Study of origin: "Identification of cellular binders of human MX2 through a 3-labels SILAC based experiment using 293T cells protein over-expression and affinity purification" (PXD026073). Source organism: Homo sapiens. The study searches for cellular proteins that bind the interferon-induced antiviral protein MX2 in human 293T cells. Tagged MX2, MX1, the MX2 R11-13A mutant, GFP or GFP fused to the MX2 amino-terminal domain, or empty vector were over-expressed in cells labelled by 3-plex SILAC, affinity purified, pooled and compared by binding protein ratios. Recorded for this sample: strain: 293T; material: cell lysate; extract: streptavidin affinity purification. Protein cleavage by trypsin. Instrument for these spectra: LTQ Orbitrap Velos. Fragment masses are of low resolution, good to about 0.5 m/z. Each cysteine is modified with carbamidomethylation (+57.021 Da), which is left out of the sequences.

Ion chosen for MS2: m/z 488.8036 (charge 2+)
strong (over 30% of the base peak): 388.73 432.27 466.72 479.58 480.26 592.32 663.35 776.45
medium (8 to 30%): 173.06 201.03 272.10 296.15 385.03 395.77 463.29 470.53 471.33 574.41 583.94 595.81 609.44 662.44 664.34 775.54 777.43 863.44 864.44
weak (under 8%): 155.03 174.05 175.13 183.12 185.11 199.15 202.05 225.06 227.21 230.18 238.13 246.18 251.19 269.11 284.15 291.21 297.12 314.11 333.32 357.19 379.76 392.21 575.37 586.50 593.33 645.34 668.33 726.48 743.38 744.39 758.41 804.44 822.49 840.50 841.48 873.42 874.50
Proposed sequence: LSLAEATK(+8)K(+8) (0.99)
Calculated monoisotopic mass: 975.5935 Da; Bonds covered: 8 of 8; Species: Homo sapiens
Assignments:
- 155.03: y1
- 173.06: a2
- 183.12: b2-H2O
- 201.03: b2
- 291.21: y2
- 296.15: b3-H2O
- 314.11: b3
- 357.19: a4
- 388.73: y7++
- 392.21: y3
- 432.27: y8++
- 463.29: y4
- 479.58: precursor-H2O++
- 592.32: y5
- 593.33: y5 13C
- 645.34: y6-H2O
- 663.35: y6
- 664.34: y6 13C
- 668.33: b7-H2O
- 758.41: y7-H2O
- 776.45: y7
- 777.43: y7 13C
- 804.44: b8-H2O
- 822.49: b8
- 863.44: y8
- 864.44: y8 13C